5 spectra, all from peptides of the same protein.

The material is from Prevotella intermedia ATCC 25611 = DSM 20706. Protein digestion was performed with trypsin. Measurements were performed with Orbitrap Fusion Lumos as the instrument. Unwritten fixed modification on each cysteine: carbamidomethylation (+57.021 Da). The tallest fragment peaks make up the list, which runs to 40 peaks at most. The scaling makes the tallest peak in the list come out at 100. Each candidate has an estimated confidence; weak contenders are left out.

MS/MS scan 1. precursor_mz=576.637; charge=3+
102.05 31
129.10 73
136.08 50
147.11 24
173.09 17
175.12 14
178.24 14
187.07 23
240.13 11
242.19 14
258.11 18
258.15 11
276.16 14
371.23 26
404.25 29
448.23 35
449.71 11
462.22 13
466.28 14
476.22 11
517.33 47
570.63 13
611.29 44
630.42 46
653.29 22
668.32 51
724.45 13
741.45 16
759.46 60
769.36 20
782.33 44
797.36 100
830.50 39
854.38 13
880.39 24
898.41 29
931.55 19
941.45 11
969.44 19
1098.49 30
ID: RQYYGETAEILKEK (prob. 99%)
Peaks accounted for: 102.05 imm. E, 129.10 y(1)-H2O, 136.08 imm. Y, 147.11 y(1), 173.09 internal TA, 187.07 internal GE, 242.19 internal LK, 258.15 y(2)-H2O, 276.16 y(2), 371.23 y(6)-H2O++, 404.25 y(3), 448.23 b(3), 449.71 b(7)++, 466.28 y(8)++, 476.22 b(8)-H2O++, 517.33 y(4), 570.63 precursor-H2O+++, 611.29 b(4), 630.42 y(5), 668.32 b(5), 741.45 y(6)-H2O, 759.46 y(6), 769.36 a(6), 797.36 b(6), 830.50 y(7), 880.39 b(7)-H2O, 898.41 b(7), 931.55 y(8), 941.45 a(8), 969.44 b(8), 1098.49 b(9)

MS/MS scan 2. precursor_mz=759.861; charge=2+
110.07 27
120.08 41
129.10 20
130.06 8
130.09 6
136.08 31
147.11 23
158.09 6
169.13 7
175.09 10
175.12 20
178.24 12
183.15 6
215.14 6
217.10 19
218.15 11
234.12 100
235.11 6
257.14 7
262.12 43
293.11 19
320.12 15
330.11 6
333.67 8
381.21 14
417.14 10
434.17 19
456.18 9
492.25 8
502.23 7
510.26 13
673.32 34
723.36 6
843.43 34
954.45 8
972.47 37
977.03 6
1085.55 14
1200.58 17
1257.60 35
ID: NFGDIEGIYEYAK (prob. 99%)
Peaks accounted for: 120.08 imm. F, 129.10 y(1)-H2O, 130.09 y(1)-NH3, 136.08 imm. Y, 147.11 y(1), 218.15 y(2), 234.12 a(2), 235.11 internal YA, 262.12 b(2), 293.11 internal YE, 320.12 internal FGD, 381.21 y(3), 417.14 b(4)-NH3, 434.17 b(4), 456.18 internal YEY, 492.25 y(4)-H2O, 510.26 y(4), 673.32 y(5), 843.43 y(7), 972.47 y(8), 1085.55 y(9), 1200.58 y(10), 1257.60 y(11)

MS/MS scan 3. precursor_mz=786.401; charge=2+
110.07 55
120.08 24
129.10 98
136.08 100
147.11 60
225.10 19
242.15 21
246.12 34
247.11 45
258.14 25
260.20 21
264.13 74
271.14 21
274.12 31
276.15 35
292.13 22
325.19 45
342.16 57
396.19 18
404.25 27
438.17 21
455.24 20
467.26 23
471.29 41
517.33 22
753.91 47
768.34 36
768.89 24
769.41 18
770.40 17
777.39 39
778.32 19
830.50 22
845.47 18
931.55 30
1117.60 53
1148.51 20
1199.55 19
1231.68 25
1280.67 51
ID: QYYGETAEILKEK (prob. 99%)
Peaks accounted for: 129.10 y(1)-H2O, 136.08 imm. Y, 147.11 y(1), 258.14 y(2)-H2O, 264.13 a(2), 274.12 b(2)-H2O, 276.15 y(2), 292.13 b(2), 404.25 y(3), 438.17 b(3)-NH3, 517.33 y(4), 777.39 precursor-H2O++, 830.50 y(7), 931.55 y(8), 1117.60 y(10), 1280.67 y(11)
Another precursor seems to contribute: FGHLCLLNEDKVK (2+), giving 342.16 b(3), 455.24 b(4), 845.47 y(7), 1199.55 b(10), 1231.68 y(10)

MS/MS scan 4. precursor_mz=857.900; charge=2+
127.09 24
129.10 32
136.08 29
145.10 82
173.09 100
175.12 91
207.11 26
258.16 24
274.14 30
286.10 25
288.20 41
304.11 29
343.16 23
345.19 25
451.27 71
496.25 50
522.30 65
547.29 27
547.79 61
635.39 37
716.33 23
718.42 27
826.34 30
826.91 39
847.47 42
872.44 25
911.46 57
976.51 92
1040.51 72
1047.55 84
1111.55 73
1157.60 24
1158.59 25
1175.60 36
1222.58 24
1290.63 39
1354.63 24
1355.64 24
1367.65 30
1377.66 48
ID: TATSDQAEEM[+15.9949]LAYIR (prob. 99%)
Peaks accounted for: 136.08 imm. Y, 145.10 a(2), 173.09 b(2), 175.12 y(1), 274.14 b(3), 286.10 internal TSD-H2O, 288.20 y(2), 304.11 internal TSD, 343.16 b(4)-H2O, 451.27 y(3), 522.30 y(4), 635.39 y(5), 718.42 y(6)-CH4SO, 847.47 y(7)-CH4SO, 911.46 y(7), 976.51 y(8)-CH4SO, 1040.51 y(8), 1047.55 y(9)-CH4SO, 1111.55 y(9), 1175.60 y(10)-CH4SO, 1222.58 y(10)-NH3, 1290.63 y(11)-CH4SO, 1354.63 y(11), 1355.64 y(11) isotope, 1377.66 y(12)-CH4SO

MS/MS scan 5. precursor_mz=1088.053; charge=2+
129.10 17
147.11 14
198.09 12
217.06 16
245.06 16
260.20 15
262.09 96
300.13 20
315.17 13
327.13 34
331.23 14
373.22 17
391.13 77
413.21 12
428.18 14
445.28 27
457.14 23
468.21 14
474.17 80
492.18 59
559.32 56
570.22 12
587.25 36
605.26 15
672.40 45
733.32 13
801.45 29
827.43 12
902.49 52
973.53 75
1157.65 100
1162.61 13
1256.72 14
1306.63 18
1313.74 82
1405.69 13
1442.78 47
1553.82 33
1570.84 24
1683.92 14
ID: M[+15.9949]NETLQEGVALATEINNALK (prob. 99%)
Peaks accounted for: 129.10 y(1)-H2O, 147.11 y(1), 198.09 b(2)-CH4SO, 245.06 b(2)-NH3, 260.20 y(2), 262.09 b(2), 300.13 internal NNA, 327.13 b(3)-CH4SO, 331.23 y(3), 391.13 b(3), 413.21 internal INNA, 428.18 b(4)-CH4SO, 445.28 y(4), 474.17 b(4)-H2O, 492.18 b(4), 559.32 y(5), 587.25 b(5)-H2O, 605.26 b(5), 672.40 y(6), 733.32 b(6), 801.45 y(7), 902.49 y(8), 973.53 y(9), 1157.65 y(11), 1256.72 y(12), 1313.74 y(13), 1442.78 y(14), 1553.82 y(15)-NH3, 1570.84 y(15), 1683.92 y(16)

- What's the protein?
  Triosephosphate isomerase (tpiA, A0A2M8TS90).

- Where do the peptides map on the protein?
  NFGDIEGIYEYAK (290-302), MNETLQEGVALATEINNALK (465-484), RQYYGETAEILKEK (553-566), QYYGETAEILKEK (554-566), TATSDQAEEMLAYIR (631-645).

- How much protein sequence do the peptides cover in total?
  62 of its 706 residues (9%).